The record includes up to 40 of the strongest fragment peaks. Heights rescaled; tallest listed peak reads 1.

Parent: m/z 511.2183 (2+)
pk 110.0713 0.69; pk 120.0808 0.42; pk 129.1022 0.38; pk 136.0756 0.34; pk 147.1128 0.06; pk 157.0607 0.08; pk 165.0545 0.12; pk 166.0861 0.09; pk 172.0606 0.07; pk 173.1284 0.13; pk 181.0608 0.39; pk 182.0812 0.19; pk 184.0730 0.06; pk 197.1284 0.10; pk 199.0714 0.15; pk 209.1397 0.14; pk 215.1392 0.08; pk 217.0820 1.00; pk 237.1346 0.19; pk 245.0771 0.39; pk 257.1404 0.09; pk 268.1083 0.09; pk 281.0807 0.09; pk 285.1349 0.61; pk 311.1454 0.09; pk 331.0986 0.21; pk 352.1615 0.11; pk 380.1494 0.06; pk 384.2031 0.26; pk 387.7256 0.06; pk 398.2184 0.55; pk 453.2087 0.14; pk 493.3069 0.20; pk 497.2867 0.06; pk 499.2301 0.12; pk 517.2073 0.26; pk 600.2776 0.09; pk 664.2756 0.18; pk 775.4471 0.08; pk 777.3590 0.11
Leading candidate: DEIFHVDM[Oxidation] (near certain)
Mods: oxidation on M8 | Elemental formula: C44H64N10O16S | Precursor mass error: -0.2 ppm | Share of listed intensity explained: 53% | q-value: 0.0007 | Taxon: Homo sapiens | Observed mass: 1020.422 Da | Order not fixed by the main ion series: D1-E2, D7-M8
Annotation: 281.0807: y2, 380.1494: y3, 517.2073: y4, 664.2756: y5, 777.3590: y6, 245.0771: b2, 453.2087: y4-CH4SO, 600.2776: y5-CH4SO, 217.0820: a2, 352.1615: HVD internal, 384.2031: FHV internal, 398.2184: IFH internal, 497.2867: IFHV internal, 499.2301: FHVD internal, 110.0713: Imm-H, 120.0808: Imm-F

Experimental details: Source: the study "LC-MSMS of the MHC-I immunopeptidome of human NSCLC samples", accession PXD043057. Biological source: Homo sapiens. Conditions of this sample: material: lung tumor tissue; clinical group: non-small cell lung carcinoma; extract: MHC class I immunoprecipitation (W6/32), eluted peptides. No protease was used to prepare these peptides. Source instrument: orbitrap.